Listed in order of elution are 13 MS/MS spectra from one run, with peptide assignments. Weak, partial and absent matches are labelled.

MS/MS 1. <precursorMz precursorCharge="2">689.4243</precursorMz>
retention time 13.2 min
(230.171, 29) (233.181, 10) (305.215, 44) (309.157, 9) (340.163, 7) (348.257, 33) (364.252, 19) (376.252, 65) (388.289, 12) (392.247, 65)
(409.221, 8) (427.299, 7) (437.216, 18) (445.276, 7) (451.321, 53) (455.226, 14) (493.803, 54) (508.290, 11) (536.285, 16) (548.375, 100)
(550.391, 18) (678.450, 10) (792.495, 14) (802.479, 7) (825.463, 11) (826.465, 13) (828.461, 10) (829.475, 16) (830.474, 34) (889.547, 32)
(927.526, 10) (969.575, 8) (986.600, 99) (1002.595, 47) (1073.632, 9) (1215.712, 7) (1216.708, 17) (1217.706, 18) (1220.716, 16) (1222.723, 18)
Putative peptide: [TMTpro]-SPPNQVK[TMTpro]
Confidence in the match: 99%
Precursor mass error: +4.9 ppm
Cleavages seen: 6 of 6
Fragment assignments: 986.600 y6; 392.247 b1; 493.803 y6²⁺; 451.321 y1; 305.215 intact tag; 889.547 y5; 364.252 a1; 550.391 y2; 437.216 int. PPNQ; 536.285 int. PPNQV; 792.495 y4; 828.461 b5; 678.450 y3; 927.526 b6; 309.157 int. PPN; 969.575 y6-NH3; 340.163 int. PNQ; 445.276 y5²⁺

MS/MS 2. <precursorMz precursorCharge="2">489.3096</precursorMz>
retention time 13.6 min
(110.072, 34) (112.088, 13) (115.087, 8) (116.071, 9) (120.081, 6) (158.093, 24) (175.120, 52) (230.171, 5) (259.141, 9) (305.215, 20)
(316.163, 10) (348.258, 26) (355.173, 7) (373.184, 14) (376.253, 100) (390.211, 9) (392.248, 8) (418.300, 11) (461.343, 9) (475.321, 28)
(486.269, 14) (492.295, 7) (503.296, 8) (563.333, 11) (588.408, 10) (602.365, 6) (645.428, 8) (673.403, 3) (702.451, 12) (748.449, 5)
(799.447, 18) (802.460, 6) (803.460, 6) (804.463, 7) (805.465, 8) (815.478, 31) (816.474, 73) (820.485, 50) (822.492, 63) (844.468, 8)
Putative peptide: [TMTpro]-AVLGGTR
Confidence in the match: 99%
Precursor mass error: +5.8 ppm
Cleavages seen: 6 of 6
Fragment assignments: 376.253 b1; 175.120 y1; 475.321 b2; 348.258 a1; 158.093 y1-NH3; 305.215 intact tag; 486.269 y5-NH3; 373.184 y4-NH3; 112.088 immonium R-NH3; 702.451 b5; 588.408 b3; 316.163 y3-NH3; 259.141 y2-NH3; 390.211 y4; 503.296 y5; 645.428 b4; 602.365 y6

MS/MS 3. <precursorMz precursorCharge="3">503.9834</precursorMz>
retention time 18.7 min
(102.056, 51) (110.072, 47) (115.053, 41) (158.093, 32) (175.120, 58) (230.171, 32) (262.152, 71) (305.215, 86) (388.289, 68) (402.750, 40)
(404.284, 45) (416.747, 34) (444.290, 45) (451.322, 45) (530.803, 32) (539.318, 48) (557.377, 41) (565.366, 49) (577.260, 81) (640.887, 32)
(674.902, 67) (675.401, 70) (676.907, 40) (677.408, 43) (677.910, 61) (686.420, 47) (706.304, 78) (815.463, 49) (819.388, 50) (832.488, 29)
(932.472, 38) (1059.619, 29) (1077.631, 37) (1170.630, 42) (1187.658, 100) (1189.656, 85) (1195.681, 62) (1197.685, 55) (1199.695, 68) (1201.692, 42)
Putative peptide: [TMTpro]-RIEELNK[TMTpro]
Confidence in the match: 98%
Precursor mass error: +7.4 ppm
Cleavages seen: 3 of 6
Fragment assignments: 305.215 intact tag; 102.056 immonium E; 815.463 b4-NH3; 565.366 y2; 686.420 b3-NH3; 451.322 y1; 557.377 b2-NH3; 416.747 b4²⁺; 832.488 b4; 1059.619 b6

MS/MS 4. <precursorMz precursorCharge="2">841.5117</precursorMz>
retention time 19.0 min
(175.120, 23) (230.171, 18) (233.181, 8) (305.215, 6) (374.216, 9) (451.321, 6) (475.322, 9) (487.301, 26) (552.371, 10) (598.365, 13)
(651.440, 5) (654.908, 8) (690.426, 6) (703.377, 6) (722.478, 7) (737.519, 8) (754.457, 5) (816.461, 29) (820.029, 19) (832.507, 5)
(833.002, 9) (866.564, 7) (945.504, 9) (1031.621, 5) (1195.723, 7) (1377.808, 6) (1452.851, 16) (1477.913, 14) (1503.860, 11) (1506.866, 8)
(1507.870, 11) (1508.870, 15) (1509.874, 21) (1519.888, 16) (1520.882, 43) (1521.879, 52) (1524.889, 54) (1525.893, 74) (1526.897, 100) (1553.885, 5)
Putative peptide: [TMTpro]-K[TMTpro]ELSEIAQR
Confidence in the match: 99%
Precursor mass error: +4.1 ppm
Cleavages seen: 7 of 8
Fragment assignments: 816.461 y7; 487.301 y4; 175.120 y1; 598.365 b5²⁺; 833.002 prec-NH3²⁺; 945.504 y8; 374.216 y3; 654.908 b6²⁺; 737.519 b1; 866.564 b2; 1195.723 b5; 305.215 intact tag; 690.426 b7²⁺; 703.377 y6; 832.507 prec-H2O²⁺; 754.457 b8²⁺

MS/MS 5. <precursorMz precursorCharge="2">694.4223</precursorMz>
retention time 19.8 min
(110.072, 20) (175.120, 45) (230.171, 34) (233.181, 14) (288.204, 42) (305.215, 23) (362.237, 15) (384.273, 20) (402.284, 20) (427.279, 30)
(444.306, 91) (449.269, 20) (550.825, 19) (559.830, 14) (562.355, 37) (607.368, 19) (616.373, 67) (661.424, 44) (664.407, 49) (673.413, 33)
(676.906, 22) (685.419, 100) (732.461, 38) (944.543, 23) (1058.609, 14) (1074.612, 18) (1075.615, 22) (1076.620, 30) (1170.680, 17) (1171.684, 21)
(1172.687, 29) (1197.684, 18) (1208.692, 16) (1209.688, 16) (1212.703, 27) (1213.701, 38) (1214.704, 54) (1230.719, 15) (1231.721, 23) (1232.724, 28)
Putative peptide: [TMTpro]-GSLVAPDRLR
Confidence in the match: 99%
Precursor mass error: +2.3 ppm
Cleavages seen: 8 of 9
Fragment assignments: 685.419 prec-H2O²⁺; 444.306 y3; 175.120 y1; 661.424 b4; 288.204 y2; 732.461 b5; 562.355 b3; 427.279 y3-NH3; 305.215 intact tag; 944.543 b7; 449.269 b2; 607.368 b9²⁺; 550.825 b8²⁺; 362.237 b1

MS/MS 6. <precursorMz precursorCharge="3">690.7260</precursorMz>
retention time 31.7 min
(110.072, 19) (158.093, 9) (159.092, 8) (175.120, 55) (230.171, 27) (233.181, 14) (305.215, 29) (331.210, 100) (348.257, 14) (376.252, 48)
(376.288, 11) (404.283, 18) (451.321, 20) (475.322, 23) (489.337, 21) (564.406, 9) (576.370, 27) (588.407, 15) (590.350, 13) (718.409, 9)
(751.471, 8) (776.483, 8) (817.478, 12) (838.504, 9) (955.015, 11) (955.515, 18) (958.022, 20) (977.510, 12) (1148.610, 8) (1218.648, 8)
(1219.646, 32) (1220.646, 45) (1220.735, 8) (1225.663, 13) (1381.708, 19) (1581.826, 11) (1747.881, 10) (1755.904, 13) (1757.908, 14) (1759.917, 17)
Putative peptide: [TMTpro]-AISISENEEWK[TMTpro]R
Confidence in the match: 99%
Precursor mass error: +7.7 ppm
Cleavages seen: 7 of 11
Fragment assignments: 175.120 y1; 376.252 b1; 305.215 intact tag; 576.370 b3; 489.337 b2; 1381.708 y8; 348.257 a1; 1581.826 y10; 158.093 y1-NH3; 159.092 immonium W; 776.483 b5; 1148.610 b8

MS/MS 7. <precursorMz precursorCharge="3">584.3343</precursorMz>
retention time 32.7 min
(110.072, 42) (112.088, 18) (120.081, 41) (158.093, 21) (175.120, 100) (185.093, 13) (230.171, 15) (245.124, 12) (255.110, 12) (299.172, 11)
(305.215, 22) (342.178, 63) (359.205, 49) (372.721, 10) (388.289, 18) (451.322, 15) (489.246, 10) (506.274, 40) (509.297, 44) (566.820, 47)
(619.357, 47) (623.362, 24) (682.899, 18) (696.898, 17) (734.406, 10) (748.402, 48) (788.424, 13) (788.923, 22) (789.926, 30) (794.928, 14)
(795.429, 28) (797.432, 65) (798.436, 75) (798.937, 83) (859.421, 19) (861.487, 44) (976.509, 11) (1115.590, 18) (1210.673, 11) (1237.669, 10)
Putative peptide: [Acetyl]-SGK[TMTpro]DRIEIFPSR
Confidence in the match: 99%
Precursor mass error: +6.4 ppm
Cleavages seen: 7 of 11
Fragment assignments: 175.120 y1; 342.178 y3-NH3; 359.205 y3; 748.402 y6; 619.357 y5; 566.820 b7²⁺; 861.487 y7; 509.297 y8²⁺; 120.081 immonium F; 506.274 y4; 623.362 b8²⁺; 305.215 intact tag; 158.093 y1-NH3; 112.088 immonium R-NH3; 696.898 b9²⁺; 185.093 int. PS; 245.124 y2-NH3; 734.406 b4; 489.246 y4-NH3

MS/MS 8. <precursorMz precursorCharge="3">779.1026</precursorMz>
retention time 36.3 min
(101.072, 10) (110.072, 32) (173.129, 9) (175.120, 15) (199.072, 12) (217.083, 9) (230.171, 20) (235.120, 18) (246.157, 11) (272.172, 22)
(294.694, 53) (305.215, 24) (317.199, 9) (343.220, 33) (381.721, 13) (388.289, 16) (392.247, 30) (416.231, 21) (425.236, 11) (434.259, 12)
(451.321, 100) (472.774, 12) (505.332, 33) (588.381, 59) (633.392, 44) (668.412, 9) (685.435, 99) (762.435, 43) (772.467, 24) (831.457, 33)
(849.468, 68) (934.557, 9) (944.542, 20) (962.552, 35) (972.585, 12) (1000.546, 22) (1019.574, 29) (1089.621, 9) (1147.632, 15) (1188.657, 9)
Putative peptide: [TMTpro]-SIQESLGQSESLSPHK[TMTpro]
Confidence in the match: 99%
Precursor mass error: +7.8 ppm
Cleavages seen: 13 of 15
Fragment assignments: 451.321 y1; 685.435 y3; 849.468 b5; 588.381 y2; 294.694 y2²⁺; 633.392 b3; 762.435 b4; 962.552 b6; 343.220 y3²⁺; 505.332 b2; 831.457 b5-H2O; 110.072 immonium H; 392.247 b1; 1019.574 b7; 772.467 y4; 305.215 intact tag; 944.542 b6-H2O; 235.120 int. PH; 1147.632 b8; 199.072 int. ES-H2O; 972.585 y6; 101.072 immonium Q; 1188.657 y8; 217.083 int. ES; 934.557 a6; 668.412 y3-NH3

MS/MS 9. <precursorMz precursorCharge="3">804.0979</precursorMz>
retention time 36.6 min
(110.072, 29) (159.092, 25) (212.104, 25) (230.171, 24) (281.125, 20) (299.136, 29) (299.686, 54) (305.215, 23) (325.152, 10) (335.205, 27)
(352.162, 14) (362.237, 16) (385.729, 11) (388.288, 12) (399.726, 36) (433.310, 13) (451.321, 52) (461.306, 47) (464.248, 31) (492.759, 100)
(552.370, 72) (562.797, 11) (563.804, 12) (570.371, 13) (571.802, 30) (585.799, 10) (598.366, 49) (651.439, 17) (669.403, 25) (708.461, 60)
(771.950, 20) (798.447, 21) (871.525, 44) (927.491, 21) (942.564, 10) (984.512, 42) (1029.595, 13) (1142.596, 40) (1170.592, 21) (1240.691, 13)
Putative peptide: [TMTpro]-GVHAEEGWPNSAYGVTK[TMTpro]
Confidence in the match: 99%
Precursor mass error: +6.0 ppm
Cleavages seen: 15 of 16
Fragment assignments: 492.759 b7²⁺; 552.370 y2; 708.461 y4; 299.686 b3²⁺; 451.321 y1; 598.366 b3; 461.306 b2; 871.525 y5; 984.512 b7; 1142.596 a8; 399.726 b5²⁺; 464.248 b6²⁺; 299.136 int. PNS; 110.072 immonium H; 335.205 b4²⁺; 212.104 int. PN; 159.092 immonium W; 669.403 b4; 305.215 intact tag; 798.447 b5; 927.491 b6; 1170.592 b8; 281.125 int. PNS-H2O; 651.439 y3; 362.237 b1; 1240.691 y9; 570.371 a3; 433.310 a2; 1029.595 y7; 563.804 y8-NH3²⁺; 585.799 b8²⁺; 942.564 y6

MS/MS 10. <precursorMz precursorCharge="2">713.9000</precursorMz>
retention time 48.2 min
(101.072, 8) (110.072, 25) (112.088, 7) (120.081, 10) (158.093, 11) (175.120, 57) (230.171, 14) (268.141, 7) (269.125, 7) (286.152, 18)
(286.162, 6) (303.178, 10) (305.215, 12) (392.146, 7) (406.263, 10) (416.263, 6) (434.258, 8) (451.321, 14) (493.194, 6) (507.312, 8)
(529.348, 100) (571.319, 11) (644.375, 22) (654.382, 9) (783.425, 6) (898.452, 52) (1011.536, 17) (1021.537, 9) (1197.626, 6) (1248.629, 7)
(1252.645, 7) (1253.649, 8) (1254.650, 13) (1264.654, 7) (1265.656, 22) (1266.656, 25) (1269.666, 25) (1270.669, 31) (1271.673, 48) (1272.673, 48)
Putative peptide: [TMTpro]-TTFEDLIQR
Confidence in the match: 99%
Precursor mass error: +4.6 ppm
Cleavages seen: 8 of 8
Fragment assignments: 529.348 y4; 175.120 y1; 898.452 b5; 644.375 y5; 286.152 y2-NH3; 1011.536 b6; 305.215 intact tag; 158.093 y1-NH3; 303.178 y2; 406.263 b1; 120.081 immonium F; 654.382 b3; 1021.537 y8; 101.072 immonium Q; 507.312 b2; 392.146 int. FED; 112.088 immonium R-NH3; 416.263 y3; 783.425 b4; 493.194 int. TFED

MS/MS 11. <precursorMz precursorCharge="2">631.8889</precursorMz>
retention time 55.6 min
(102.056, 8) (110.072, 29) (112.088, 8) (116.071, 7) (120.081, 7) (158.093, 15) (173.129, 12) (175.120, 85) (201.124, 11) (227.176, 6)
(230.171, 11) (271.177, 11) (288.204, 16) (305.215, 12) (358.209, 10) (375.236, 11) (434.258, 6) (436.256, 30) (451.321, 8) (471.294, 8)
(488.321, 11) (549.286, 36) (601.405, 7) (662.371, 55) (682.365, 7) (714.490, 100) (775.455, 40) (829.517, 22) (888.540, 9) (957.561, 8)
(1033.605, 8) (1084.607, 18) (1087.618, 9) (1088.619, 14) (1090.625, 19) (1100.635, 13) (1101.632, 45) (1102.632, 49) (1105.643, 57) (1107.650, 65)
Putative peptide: [TMTpro]-EDLILSLR
Confidence in the match: 99%
Precursor mass error: +5.2 ppm
Cleavages seen: 7 of 7
Fragment assignments: 714.490 y6; 175.120 y1; 662.371 b3; 775.455 b4; 549.286 b2; 829.517 y7; 288.204 y2; 158.093 y1-NH3; 173.129 int. LS-CO; 305.215 intact tag; 375.236 y3; 201.124 int. LS; 271.177 y2-NH3; 488.321 y4; 358.209 y3-NH3; 888.540 b5; 957.561 b6-H2O; 102.056 immonium E; 471.294 y4-NH3; 112.088 immonium R-NH3; 601.405 y5; 434.258 b1; 227.176 int. LI

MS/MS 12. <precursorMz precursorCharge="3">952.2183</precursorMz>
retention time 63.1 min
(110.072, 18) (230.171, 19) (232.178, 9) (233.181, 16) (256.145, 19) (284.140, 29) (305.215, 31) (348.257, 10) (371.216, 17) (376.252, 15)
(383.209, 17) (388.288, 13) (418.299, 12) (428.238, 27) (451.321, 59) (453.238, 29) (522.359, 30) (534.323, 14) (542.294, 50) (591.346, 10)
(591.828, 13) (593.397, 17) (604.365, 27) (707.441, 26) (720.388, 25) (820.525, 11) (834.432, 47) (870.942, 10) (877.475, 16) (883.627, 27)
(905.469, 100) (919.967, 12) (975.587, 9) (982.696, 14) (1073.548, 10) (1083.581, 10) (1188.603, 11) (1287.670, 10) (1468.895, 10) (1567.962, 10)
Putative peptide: [TMTpro]-AGTGENAPWVVEDELVK[TMTpro]K[TMTpro]
Confidence in the match: 99%
Precursor mass error: +9.5 ppm
Cleavages seen: 12 of 17
Fragment assignments: 905.469 b7; 451.321 y1; 834.432 b6; 305.215 intact tag; 284.140 int. PW; 883.627 y2; 720.388 b5; 256.145 int. PW-CO; 383.209 int. PWV; 877.475 a7; 376.252 b1; 982.696 y3; 534.323 b3; 1188.603 b9; 1567.962 y8; 1287.670 b10; 348.257 a1; 591.346 b4; 1468.895 y7; 975.587 y11²⁺

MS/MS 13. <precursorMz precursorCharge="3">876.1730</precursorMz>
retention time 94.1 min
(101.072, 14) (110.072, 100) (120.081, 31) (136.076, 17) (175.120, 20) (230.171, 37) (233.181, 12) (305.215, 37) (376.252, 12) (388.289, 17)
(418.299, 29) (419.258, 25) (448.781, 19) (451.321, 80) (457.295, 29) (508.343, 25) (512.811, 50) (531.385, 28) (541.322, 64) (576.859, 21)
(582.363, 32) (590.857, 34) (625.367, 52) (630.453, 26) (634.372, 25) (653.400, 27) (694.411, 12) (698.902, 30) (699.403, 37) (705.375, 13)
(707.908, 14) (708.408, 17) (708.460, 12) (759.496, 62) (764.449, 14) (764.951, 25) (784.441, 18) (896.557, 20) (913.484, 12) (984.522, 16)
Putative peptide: [TMTpro]-NPPGPWGLPFIGHMLTVGK[TMTpro]
Confidence in the match: 60%
Fragment assignments: 110.072 immonium H; 451.321 y1; 305.215 intact tag; 120.081 immonium F; 508.343 y2; 419.258 b1; 708.460 y4

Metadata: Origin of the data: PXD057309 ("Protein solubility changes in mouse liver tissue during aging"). Sampled organism(s): Mus musculus. Recorded for this sample: run type: fraction series; material: liver; fraction: 40. The peptides result from digestion with trypsin. Precursors were fragmented using HCD; instrument: Orbitrap Exploris 480.